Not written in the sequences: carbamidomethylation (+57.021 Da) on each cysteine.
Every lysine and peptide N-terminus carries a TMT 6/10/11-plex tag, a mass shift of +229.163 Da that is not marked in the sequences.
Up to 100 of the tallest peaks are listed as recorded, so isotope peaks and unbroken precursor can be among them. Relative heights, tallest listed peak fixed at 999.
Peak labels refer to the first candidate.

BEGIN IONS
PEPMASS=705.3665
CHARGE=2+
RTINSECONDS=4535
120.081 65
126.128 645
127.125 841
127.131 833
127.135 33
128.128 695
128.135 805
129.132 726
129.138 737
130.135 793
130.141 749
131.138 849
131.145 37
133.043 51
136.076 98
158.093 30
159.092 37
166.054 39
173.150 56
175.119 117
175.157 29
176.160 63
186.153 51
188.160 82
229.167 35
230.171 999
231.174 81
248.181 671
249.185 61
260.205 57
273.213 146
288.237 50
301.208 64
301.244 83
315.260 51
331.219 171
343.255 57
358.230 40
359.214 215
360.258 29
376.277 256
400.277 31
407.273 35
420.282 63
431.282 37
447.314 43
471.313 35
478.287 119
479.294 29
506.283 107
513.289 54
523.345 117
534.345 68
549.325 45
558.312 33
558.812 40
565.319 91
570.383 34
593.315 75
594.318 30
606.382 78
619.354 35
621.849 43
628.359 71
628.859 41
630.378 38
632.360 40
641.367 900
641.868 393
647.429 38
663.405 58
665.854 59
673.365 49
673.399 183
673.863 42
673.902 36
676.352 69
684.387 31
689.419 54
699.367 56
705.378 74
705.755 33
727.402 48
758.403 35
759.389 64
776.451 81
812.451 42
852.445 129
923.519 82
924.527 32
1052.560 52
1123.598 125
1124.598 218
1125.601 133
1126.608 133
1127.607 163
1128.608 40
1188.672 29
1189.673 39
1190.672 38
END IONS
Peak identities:
y1 376.277
y2 523.345
b1 359.214
b2 506.283
b3 593.315
y3-64 606.382
b4-64 676.352
a1 331.219
a2 478.287
a3 565.319
p-64^2+ 673.365
imm. F 120.081
whole tag 230.171
reporter 126.128
reporter 127.125
reporter 127.131
reporter 127.135
reporter 128.128
reporter 128.135
reporter 129.132
reporter 129.138
reporter 130.135
reporter 130.141
reporter 131.138
reporter 131.145
whole tag isotope 231.174
a2 isotope 479.294
b3 isotope 594.318
p-64^2+ isotope 673.863
Call: EFSM[+15.9949]M[+15.9949]FK
Match probability: 99%
Modifications: oxidation on M4 and oxidation on M5
Theoretical neutral mass: 1408.7136 Da
Share of listed intensity explained: 63%
Bonds covered: 5 of 6
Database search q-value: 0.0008
Protein match: Spectrin alpha chain, non-erythrocytic 1 (Sptan1, P16546)
Taxon: Mus musculus
Neutral mass: 1408.718 Da
Order taken from the database: none

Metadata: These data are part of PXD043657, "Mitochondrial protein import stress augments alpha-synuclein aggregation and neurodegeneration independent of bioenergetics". Taxonomy: Mus musculus. Experimental condition: material: spinal cord, Triton X-100 insoluble fraction; extract: 0.5% Triton X-100 insoluble fraction. The protease used was trypsin. Instrument | Orbitrap Fusion Lumos.